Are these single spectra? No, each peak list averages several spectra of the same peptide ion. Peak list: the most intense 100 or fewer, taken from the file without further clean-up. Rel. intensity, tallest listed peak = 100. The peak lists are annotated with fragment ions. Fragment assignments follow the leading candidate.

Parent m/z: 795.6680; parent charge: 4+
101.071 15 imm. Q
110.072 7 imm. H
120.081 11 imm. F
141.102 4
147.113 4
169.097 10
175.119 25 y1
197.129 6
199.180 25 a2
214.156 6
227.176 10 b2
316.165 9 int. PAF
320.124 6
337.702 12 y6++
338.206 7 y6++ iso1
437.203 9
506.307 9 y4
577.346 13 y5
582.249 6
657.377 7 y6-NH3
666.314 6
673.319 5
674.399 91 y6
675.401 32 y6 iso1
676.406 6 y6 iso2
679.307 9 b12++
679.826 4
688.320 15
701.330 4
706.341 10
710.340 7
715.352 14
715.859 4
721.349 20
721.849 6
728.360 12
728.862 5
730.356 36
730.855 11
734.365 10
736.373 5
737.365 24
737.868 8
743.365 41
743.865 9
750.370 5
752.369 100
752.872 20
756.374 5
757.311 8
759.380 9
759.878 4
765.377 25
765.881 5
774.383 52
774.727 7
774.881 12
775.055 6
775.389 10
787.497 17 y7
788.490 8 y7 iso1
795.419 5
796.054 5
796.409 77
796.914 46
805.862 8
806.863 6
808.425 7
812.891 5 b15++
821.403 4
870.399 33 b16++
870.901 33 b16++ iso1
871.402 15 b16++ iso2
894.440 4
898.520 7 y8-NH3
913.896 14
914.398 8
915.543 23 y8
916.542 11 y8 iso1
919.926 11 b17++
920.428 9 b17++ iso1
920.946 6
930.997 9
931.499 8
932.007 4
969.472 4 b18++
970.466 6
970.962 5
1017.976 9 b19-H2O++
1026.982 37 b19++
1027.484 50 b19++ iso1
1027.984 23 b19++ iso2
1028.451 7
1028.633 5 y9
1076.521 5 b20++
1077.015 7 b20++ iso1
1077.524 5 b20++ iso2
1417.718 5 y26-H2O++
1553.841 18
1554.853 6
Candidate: IITDVHEPSQAQPVADVVDVIQLPAFLAR, carrying a potassium ion in place of a proton (+37.956 Da) at an undetermined site (confidence 99%)
Protein match: 2-dehydro-3-deoxyphosphooctonate aldolase (kdsA, P0A715)
Position in protein: 92-120
Organism: Escherichia coli

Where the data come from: Taxon: Escherichia coli. Peptide fragmentation: HCD.